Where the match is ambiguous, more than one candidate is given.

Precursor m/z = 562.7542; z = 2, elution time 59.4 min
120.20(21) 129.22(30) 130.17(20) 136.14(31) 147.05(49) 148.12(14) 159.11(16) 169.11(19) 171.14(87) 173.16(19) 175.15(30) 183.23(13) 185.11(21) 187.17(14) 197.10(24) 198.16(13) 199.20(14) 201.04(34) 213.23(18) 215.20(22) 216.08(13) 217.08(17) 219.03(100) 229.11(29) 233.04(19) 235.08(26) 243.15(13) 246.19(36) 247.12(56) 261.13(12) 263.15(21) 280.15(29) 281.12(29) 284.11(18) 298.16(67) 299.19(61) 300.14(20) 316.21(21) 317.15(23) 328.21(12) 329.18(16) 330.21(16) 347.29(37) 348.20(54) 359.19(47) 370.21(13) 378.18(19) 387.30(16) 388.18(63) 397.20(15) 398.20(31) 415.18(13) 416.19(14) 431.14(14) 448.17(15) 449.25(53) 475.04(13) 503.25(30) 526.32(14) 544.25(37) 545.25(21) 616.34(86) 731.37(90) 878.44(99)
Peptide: DMFDLDNVR [near certain, 99%]
Modifications: none
Molecular formula: C47H73N13O17S
Precursor mass error: -2.6 ppm
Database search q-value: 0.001
Observed mass: 1123.494 Da
Order taken from the database: D1-M2, N7-V8
Peak identities: [(120.20, "immonium F"), (175.15, "y1"), (219.03, "a2"), (229.11, "b2-18"), (247.12, "b2"), (370.21, "y3-18"), (388.18, "y3"), (503.25, "y4"), (616.34, "y5"), (731.37, "y6"), (878.44, "y7")]

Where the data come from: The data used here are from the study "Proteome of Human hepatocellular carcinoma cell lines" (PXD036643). The sample derives from Homo sapiens. Proteins were digested with trypsin. Instrument: Q Exactive HF (fragmentation by HCD). Fragment m/z values are accurate only to about 0.5.